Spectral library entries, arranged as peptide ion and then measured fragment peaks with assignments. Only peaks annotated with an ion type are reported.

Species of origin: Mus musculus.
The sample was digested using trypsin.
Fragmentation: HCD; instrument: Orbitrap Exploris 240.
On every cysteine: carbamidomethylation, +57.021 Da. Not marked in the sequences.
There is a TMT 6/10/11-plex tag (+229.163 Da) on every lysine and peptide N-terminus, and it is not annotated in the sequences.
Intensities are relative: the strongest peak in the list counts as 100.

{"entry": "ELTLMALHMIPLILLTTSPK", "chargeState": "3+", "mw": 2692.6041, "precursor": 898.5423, "moz": [110.071,183.149,211.144,230.169,269.106,324.228,376.276,437.312,473.328,560.359,569.828,635.349,635.849,661.406,686.430,691.891,692.392,762.454,817.469,875.540,888.508,988.626,1001.590,1138.651,1269.684,1311.841], "height": [100,8,13,17,4,13,14,6,44,6,54,17,21,12,16,9,14,19,12,10,40,9,58,5,5,11], "label": ["H immonium","int(IP-CO)","int(IP)","cleaved tag","int(HM)","int(IPL)","y1","int(IPLI)","y2","y3","b8^2+","b9^2+","b9^2+ M+1","y4","b4","b10^2+","b10^2+ M+1","y5","b5","y6","b6","y7","b7","b8","b9","y10"]}
Match confidence: almost certain, 99%